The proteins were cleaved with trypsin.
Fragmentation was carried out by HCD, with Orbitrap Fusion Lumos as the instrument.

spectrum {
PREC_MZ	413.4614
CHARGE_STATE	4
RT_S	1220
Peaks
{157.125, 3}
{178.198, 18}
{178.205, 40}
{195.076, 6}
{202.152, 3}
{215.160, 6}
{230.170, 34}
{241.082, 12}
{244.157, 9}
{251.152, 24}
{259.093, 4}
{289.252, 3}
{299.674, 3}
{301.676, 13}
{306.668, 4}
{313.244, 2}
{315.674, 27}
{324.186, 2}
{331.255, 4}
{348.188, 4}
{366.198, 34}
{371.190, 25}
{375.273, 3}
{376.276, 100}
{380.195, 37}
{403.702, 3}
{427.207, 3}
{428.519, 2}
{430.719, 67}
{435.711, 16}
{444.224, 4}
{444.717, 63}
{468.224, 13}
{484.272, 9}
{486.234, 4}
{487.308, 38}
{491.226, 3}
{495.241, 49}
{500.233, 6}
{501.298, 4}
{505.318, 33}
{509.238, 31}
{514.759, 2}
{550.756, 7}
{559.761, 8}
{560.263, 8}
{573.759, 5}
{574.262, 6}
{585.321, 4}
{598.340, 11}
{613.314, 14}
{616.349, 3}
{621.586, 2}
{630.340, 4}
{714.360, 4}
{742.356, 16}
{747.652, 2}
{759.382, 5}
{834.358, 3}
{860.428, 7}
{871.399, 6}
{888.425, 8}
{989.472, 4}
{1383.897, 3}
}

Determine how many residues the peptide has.
9 residues long.

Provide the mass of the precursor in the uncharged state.
Evaluating 4 × (m/z − 1.00728) gives 1649.816 Da.

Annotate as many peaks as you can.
{"376.276": "y1+", "505.318": "y2+", "501.298": "b2+", "251.152": "b2++", "630.340": "b3+", "315.674": "b3++", "759.382": "b4+", "380.195": "b4++", "888.425": "b5+", "444.717": "b5++", "509.238": "b6++", "573.759": "b7++", "487.308": "y2-H2O+", "244.157": "y2-H2O++", "616.349": "y3-H2O+", "484.272": "b2-NH3+", "613.314": "b3-NH3+", "306.668": "b3-H2O++", "742.356": "b4-NH3+", "371.190": "b4-H2O++", "871.399": "b5-NH3+", "435.711": "b5-H2O++", "500.233": "b6-H2O++", "860.428": "a5+", "241.082": "int EE-H2O", "259.093": "int EE", "230.170": "whole tag", "574.262": "b7++ M+1"}

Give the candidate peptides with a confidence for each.
[TMT6plex]-RDEEEEEEK[TMT6plex]
Confidence: very high